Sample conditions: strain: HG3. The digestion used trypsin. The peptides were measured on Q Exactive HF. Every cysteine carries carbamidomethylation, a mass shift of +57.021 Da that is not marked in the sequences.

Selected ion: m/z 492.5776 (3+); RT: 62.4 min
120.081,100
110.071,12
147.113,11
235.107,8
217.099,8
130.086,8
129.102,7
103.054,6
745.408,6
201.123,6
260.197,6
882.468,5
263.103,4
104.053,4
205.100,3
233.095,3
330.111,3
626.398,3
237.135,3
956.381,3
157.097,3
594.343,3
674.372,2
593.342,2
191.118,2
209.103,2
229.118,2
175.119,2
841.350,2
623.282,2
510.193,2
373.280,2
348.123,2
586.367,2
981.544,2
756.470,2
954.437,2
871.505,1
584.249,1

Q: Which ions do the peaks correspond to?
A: 147.113 = y1; 260.197 = y2; 373.280 = y3; 674.372 = y6; 745.408 = y7; 882.468 = y8; 981.544 = y9; 263.103 = b2; 129.102 = y1-H2O; 130.086 = y1-NH3; 235.107 = a2; 201.123 = int DI-CO; 205.100 = int TM-CO; 209.103 = int HA; 229.118 = int DI; 233.095 = int TM; 237.135 = int VH; 330.111 = int DTM-H2O; 348.123 = int DTM; 104.053 = imm. M; 110.071 = imm. H; 120.081 = imm. F

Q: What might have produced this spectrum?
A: FDTMVHAADDILK 0.99

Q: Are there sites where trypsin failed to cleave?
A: Missed sites: 0.

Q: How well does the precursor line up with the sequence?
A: m/z (calc) = 492.5781; error = -1.1 ppm.

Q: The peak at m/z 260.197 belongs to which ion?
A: It is y2 at m/z 260.197: the last 2 residues (LK), charge 1+.

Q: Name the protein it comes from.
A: Glutamine synthetase (glnA, A0A2T7W6B0, Microbacterium testaceum), residues 228 to 240 (shared; other genes: 4).